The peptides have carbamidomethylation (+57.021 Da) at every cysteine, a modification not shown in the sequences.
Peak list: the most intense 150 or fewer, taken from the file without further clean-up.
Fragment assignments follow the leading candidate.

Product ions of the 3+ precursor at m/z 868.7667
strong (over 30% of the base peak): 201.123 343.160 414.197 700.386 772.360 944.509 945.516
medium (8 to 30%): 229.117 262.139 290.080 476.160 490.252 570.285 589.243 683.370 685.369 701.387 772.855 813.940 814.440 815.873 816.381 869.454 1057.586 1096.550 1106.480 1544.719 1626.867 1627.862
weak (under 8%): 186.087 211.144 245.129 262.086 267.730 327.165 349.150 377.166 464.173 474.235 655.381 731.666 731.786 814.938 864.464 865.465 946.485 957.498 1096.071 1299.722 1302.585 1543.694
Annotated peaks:
y2+	262.139
y3+	377.166
y4+	490.252
y6+	700.386
y8+	944.509
y9+	1057.586
y10+	1299.722
y13+	1626.867
y13++	813.940
y14++	864.464
y16++	957.498
b2+	229.117
b3+	343.160
b4+	414.197
a2+	201.123
int NA	186.087
int LP	211.144
int PF	245.129
int NAY	349.150
int PTEK[+114.0429]	570.285
int PTEK[+114.0429]L	683.370
y6+ iso1	701.387
y13++ iso1	814.440
y13++ iso2	814.938
y8+ iso1	945.516
y13+ iso1	1627.862
Peptide call: DINAYNGETPTEK[+114.0429]LPFPIIDDK
Match probability: 99%
Lower-ranked matches: nothing close
Mods: a diglycine remnant of ubiquitin on K13
Elemental formula: C116H178N28O40
Mass error: +1.1 ppm
Intensity explained: 67%
Bond coverage: 13 of 21
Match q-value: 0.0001
Source protein: Peroxiredoxin-6 (Prdx6, O08709)
Taxon: Mus musculus
Neutral mass: 2603.278 Da

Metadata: The sample analysed here came from Mus musculus. Digestion of the proteins employed trypsin. MS instrument: Q Exactive | fragmentation: HCD.